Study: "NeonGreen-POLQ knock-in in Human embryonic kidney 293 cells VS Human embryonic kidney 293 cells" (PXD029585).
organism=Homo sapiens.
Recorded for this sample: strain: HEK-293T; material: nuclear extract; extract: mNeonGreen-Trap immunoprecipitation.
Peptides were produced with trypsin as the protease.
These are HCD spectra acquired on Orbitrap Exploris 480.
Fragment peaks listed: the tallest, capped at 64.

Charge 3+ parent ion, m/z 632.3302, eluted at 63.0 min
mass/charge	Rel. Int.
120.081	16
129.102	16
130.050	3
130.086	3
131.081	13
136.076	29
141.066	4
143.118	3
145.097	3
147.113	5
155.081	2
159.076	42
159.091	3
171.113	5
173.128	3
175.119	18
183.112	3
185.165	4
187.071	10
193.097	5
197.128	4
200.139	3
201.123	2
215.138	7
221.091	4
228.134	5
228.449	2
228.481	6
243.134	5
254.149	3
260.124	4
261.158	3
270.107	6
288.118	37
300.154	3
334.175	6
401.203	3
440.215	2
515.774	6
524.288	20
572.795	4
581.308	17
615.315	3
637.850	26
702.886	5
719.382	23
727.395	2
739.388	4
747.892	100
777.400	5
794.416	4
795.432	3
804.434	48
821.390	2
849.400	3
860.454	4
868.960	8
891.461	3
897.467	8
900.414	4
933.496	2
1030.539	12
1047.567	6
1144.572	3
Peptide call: TGELGYLNPGVFTQSRR, probability 0.99
Calculated mass: 1893.9697 Da | Error: -0.5 ppm | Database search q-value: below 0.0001 | Source protein: Vitamin K-dependent gamma-carboxylase (GGCX, P38435) | Taxon: Homo sapiens | Residues whose order the peaks leave open: P9-R16
Fragment assignments: 175.119 [y1], 1047.567 [y9], 524.288 [y9 2+], 581.308 [y10 2+], 637.850 [y11 2+], 719.382 [y12 2+], 747.892 [y13 2+], 804.434 [y14 2+], 868.960 [y15 2+], 897.467 [y16 2+], 159.076 [b2], 288.118 [b3], 401.203 [b4], 777.400 [y6-NH3], 933.496 [y8-NH3], 1030.539 [y9-NH3], 515.774 [y9-NH3 2+], 572.795 [y10-NH3 2+], 795.432 [y14-H2O 2+], 141.066 [b2-H2O], 270.107 [b3-H2O], 440.215 [b5-H2O], 131.081 [a2], 260.124 [a3], 143.118 [int LG-CO], 155.081 [int PG], 171.113 [int LG], 187.071 [int GE], 193.097 [int GY-CO], 200.139 [int LN-CO], 215.138 [int EL-CO], 221.091 [int GY], 228.134 [int LN], 243.134 [int EL], 254.149 [int PGV], 300.154 [int GEL], 334.175 [int LGY], 120.081 [F immonium], 136.076 [Y immonium]